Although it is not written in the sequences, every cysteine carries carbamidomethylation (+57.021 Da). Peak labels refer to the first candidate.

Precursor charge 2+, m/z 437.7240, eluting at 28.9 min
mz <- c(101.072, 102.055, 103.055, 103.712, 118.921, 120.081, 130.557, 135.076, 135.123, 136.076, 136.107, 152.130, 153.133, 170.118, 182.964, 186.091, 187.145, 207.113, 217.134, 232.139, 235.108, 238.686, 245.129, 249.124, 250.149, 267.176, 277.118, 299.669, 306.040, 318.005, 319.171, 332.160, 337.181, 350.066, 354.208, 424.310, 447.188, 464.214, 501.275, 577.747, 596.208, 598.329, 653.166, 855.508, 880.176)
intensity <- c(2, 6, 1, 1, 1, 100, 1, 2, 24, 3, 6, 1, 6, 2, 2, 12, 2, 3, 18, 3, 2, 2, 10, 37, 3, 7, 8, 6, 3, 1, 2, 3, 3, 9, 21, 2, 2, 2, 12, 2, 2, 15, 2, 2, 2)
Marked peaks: {"immonium F": 120.081, "a2": 249.124, "y1-H2O": 135.123, "y3": 354.208, "int(PF-CO)": 217.134, "y5": 598.329, "y4": 501.275, "int(PF)": 245.129, "b2": 277.118, "y2": 267.176, "y1": 153.133, "immonium E": 102.055, "y1-NH3": 136.107, "y5++": 299.669, "y3-NH3": 337.181, "int(FS-CO)": 207.113, "int(PFS)": 332.160, "y2-NH3": 250.149, "int(FS)": 235.108}
Candidates, best first:
1. FEPFSNK[Label:13C(6)], probability 99%
Mass error: +0.7 ppm | Share of listed intensity explained: 82% | Cleavages seen: 5 of 6 | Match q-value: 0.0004 | Protein: Calreticulin (Calr, P14211) | Taxon: Mus musculus

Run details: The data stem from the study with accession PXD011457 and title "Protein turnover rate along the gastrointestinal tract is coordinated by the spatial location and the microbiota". Sample origin: Mus musculus. The sample: treatment: germ-free. Peptides were generated by digestion with trypsin. The fragmentation method was HCD.